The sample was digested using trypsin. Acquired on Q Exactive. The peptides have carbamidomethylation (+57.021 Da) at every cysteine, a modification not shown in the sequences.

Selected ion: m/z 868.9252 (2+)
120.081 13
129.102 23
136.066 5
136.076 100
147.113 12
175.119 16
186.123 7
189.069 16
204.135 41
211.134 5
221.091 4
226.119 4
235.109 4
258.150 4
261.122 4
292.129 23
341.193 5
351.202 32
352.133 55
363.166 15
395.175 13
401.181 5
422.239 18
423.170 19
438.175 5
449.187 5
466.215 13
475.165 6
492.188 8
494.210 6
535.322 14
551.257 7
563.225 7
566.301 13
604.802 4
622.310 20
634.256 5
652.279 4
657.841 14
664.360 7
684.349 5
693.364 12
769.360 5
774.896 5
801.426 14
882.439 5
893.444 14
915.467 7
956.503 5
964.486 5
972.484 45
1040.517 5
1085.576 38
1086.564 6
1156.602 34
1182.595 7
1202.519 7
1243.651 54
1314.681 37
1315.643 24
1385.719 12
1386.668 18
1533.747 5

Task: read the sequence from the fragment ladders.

The precursor at m/z 868.9252, charge 2+, has a neutral mass of 1735.836 Da.

y ions in order from the C-terminus, measured from water plus a proton (19.018):
y1 147.113: +128.095 = K
y2 204.135: +57.022 = G
y3 351.202: +147.067 = F
y4 422.239: +71.037 = A
y5 535.322: +113.083 = L/I
y6 664.360: +129.038 = E
y7 801.426: +137.066 = H
y8 915.467: +114.041 = N
y9 972.484: +57.017 = G
y10 1085.576: +113.092 = L/I
y11 1156.602: +71.026 = A
y12 1243.651: +87.049 = S
y13 1314.681: +71.030 = A
y14 1385.719: +71.038 = A
From the last y ion to the whole peptide (MH+): 351.12 = a gap, left open

b series, N-terminal end first, starting from the mass of a proton (1.007):
b2 189.069: +188.062 = a mass that would fit G + M, or S + T
b3 352.133: +163.064 = Y
b4 423.170: +71.037 = A
b5 494.210: +71.040 = A
b7 652.279: +158.069 = a mass that would fit A + S, or G + T
b? 1202.519: +550.240 = a gap, left open

Together the steps give [gap 188.062]YAASALGNHELAFGK, with each open stretch written as its mass. Read L as L or I.

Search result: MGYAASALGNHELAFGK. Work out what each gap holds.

- MG: calculated 188.062, observed 188.062
Whole peptide: calculated 1735.835 Da, measured 1735.836.

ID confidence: 99%
Ions assigned:
m/z 120.081: imm(F)
m/z 129.102: y1-H2O
m/z 136.076: imm(Y)
m/z 147.113: y1
m/z 186.123: y2-H2O
m/z 189.069: b2
m/z 204.135: y2
m/z 221.091: internal GY
m/z 235.109: internal YA
m/z 292.129: internal GYA
m/z 351.202: y3
m/z 352.133: b3
m/z 363.166: internal GYAA
m/z 395.175: a4
m/z 422.239: y4
m/z 423.170: b4
m/z 438.175: internal GNHE
m/z 466.215: a5
m/z 494.210: b5
m/z 535.322: y5
m/z 563.225: b6-H2O
m/z 634.256: b7-H2O
m/z 652.279: b7
m/z 657.841: y13++
m/z 664.360: y6
m/z 684.349: y14-H2O++
m/z 693.364: y14++
m/z 774.896: y15++
m/z 801.426: y7
m/z 915.467: y8
m/z 972.484: y9
m/z 1085.576: y10
m/z 1156.602: y11
m/z 1202.519: b12
m/z 1243.651: y12
m/z 1314.681: y13
m/z 1385.719: y14
m/z 1386.668: b14